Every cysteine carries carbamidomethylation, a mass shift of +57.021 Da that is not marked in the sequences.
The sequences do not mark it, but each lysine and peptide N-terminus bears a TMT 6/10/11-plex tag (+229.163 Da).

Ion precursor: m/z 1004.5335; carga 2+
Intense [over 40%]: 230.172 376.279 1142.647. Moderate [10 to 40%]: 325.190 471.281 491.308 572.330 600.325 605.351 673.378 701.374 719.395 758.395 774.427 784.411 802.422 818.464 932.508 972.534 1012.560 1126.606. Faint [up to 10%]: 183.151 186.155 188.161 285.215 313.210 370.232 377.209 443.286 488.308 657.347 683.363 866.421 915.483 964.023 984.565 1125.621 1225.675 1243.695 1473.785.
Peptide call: M(ox)GTETTPINVNNDK
P(correct): 0.99
Other candidates: -
Formula: C78[13C]8H144N20[15N]2O30S
Calculated mass: 2007.0349 Da
Source protein: Putative cell wall binding repeat 2-containing protein (Dhaf_4483, B8FWI6)
Cleavage: one end was not made by the enzyme
Order not fixed by the main ion series: G2-T3, E4-T5, P7-I8
Fragment annotation: cleaved tag at 230.172 | internal-PIN at 325.190 | b2-CH4SO at 370.232 | y1 at 376.279 | b1 at 377.209 | b3-CH4SO at 471.281 | y2 at 491.308 | b4-CH4SO at 600.325 | y3 at 605.351 | b5-CH4SO at 701.374 | y4 at 719.395 | b6-CH4SO at 802.422 | y5 at 818.464 | b6 at 866.421 | y6-NH3 at 915.483 | y6 at 932.508 | precursor-CH4SO^2 at 972.534 | b8-CH4SO at 1012.560 | y8-NH3 at 1125.621 | b9-CH4SO at 1126.606 | y8 at 1142.647 | y9-H2O at 1225.675 | y9 at 1243.695 | y11 at 1473.785

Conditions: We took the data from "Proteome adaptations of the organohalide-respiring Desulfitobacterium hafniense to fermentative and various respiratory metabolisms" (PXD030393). Sample from Desulfitobacterium hafniense DCB-2. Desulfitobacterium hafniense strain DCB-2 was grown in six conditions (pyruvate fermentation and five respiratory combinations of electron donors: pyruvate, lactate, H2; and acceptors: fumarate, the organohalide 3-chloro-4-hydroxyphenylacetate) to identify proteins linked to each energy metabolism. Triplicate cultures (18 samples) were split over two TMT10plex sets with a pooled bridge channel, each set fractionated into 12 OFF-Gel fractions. Sample details: strain: DCB-2; material: cells; extract: OFF-Gel peptide fraction; fraction: 02. Enzyme: trypsin. Setup: Orbitrap Fusion Lumos, HCD.